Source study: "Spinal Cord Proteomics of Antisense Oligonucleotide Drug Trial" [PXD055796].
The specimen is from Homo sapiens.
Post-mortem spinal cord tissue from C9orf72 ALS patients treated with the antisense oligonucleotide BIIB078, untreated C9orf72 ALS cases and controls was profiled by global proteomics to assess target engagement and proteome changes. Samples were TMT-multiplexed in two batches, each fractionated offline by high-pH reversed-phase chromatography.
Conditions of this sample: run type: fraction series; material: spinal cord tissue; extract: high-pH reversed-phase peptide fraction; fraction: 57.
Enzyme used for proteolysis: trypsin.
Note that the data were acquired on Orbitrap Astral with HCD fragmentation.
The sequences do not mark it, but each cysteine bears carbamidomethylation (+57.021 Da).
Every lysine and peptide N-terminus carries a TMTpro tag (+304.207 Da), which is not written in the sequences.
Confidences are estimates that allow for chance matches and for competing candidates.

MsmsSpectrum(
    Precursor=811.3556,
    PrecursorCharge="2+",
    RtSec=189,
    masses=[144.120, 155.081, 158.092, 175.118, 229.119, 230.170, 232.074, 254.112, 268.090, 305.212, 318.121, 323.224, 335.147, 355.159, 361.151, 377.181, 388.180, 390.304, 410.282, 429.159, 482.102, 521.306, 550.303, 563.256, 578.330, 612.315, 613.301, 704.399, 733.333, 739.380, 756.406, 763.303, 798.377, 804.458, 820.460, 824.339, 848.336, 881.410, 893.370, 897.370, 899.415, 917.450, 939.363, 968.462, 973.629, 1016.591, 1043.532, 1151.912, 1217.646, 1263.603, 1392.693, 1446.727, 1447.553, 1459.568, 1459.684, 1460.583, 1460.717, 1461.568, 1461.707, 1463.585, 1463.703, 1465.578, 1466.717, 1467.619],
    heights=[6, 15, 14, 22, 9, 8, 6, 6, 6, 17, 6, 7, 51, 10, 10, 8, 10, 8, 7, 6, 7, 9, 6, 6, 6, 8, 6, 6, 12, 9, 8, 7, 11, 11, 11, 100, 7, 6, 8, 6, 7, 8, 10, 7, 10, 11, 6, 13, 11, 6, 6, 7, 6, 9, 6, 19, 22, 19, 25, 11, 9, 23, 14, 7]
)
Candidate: FCAN[+0.9840]TCVECR 99%
Modifications: deamidation on N4
Monoisotopic mass: 1620.7019 Da
Peak labels: 824.339: y6+, 335.147: y2+, 175.118: y1+, 305.212: cleaved tag, 158.092: y1-NH3+, 798.377: b4+, 361.151: internal TCV, 939.363: y7+, 612.315: b2+, 899.415: b5+, 318.121: y2-NH3+, 881.410: b5-H2O+, 563.256: y4+